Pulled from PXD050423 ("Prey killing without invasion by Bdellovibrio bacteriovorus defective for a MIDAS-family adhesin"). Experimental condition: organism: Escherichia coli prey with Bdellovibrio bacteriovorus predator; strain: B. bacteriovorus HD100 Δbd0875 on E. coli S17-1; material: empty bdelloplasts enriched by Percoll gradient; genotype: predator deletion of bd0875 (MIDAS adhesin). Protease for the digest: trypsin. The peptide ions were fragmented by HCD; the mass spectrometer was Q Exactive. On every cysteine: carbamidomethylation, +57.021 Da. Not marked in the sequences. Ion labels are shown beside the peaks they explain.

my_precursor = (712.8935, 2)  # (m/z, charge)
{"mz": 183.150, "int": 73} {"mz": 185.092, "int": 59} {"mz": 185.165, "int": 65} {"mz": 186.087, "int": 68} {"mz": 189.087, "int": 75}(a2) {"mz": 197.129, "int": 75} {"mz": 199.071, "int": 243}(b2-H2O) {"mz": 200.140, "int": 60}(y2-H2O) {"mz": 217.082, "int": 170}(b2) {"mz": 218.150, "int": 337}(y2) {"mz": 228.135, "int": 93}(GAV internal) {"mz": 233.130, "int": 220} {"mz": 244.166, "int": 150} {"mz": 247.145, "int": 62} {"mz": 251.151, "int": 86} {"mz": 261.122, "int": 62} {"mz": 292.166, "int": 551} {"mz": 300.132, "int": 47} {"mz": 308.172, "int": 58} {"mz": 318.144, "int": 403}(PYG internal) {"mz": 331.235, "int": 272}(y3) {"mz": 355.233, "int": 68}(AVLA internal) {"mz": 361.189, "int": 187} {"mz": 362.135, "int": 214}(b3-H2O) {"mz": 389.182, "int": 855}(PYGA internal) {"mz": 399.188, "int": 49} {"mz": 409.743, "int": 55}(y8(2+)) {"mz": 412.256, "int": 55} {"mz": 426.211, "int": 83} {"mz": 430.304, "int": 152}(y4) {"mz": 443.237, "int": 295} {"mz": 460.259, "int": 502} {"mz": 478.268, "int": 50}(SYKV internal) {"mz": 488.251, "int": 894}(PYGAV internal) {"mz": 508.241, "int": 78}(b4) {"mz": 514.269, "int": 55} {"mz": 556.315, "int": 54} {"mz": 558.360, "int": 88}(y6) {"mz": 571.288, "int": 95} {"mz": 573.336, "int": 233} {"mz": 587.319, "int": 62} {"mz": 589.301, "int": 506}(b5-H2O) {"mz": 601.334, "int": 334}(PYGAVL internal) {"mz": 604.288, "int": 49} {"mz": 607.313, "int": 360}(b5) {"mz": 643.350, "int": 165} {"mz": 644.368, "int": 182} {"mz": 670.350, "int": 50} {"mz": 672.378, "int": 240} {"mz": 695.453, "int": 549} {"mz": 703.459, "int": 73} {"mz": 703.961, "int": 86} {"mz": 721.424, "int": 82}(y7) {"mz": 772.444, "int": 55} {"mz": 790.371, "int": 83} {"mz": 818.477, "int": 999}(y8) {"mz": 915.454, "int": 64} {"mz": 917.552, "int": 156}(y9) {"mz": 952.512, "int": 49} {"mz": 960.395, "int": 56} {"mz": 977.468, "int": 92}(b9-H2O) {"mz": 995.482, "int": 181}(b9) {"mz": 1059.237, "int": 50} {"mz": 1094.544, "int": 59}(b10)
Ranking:
* ESYKVPYGAVLAK [0.99]
Intensity explained: 58%
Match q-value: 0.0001